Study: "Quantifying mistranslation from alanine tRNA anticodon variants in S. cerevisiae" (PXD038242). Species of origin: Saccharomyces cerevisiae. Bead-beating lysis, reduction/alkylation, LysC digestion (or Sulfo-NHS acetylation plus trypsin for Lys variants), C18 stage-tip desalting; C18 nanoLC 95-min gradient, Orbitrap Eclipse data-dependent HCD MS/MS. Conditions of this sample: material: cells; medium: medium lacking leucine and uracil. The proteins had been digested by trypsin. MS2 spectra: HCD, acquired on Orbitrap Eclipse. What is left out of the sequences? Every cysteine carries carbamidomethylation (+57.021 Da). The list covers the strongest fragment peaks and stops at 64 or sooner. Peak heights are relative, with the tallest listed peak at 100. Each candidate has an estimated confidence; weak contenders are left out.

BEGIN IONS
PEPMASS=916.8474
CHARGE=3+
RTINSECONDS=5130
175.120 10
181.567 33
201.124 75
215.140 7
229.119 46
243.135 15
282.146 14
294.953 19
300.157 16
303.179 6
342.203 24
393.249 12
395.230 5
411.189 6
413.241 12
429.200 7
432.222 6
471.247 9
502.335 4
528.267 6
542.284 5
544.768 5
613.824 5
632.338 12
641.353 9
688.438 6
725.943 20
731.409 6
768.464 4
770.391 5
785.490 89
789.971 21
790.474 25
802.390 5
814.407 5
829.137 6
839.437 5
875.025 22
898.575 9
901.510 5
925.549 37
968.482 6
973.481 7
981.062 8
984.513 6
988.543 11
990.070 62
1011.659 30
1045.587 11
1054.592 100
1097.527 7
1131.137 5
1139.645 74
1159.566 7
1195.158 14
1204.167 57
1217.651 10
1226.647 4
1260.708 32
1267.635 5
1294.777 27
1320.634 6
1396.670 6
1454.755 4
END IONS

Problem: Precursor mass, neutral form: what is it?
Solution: Multiplying (m/z − 1.00728) by 3 gives a neutral mass of 2747.520 Da.

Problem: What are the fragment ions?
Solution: y1 at 175.12; y4 at 502.34; y6 at 688.44; y7 at 785.49; y7(2+) at 393.25; y8 at 898.58; y9 at 1011.66; y12 at 1294.78; y13(2+) at 725.94; y14(2+) at 789.97; y15(2+) at 875.03; y16(2+) at 925.55; y17(2+) at 990.07; y18(2+) at 1054.59; y19(2+) at 1139.65; y20(2+) at 1204.17; y21(2+) at 1260.71; b2 at 229.12; b3 at 342.20; b4 at 471.25; b5 at 641.35; b6 at 770.39; b11 at 1454.76; y7-NH3 at 768.46; y17-H2O(2+) at 981.06; y18-H2O(2+) at 1045.59; y19-NH3(2+) at 1131.14; y20-H2O(2+) at 1195.16; a2 at 201.12; internal LT at 215.14; internal LE at 243.14; internal EK(ac)-H2O at 282.15; internal EK(ac) at 300.16; internal LEK(ac)-H2O at 395.23; internal EK(ac)E-H2O at 411.19; internal LEK(ac) at 413.24; internal EK(ac)E at 429.20; internal LEK(ac)E at 542.28; y14(2+) 13C at 790.47

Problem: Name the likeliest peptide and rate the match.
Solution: DILEK(ac)EETK(ac)QRPADLIPSVLTIR
Probability correct: 0.90

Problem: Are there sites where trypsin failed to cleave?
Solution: No, none.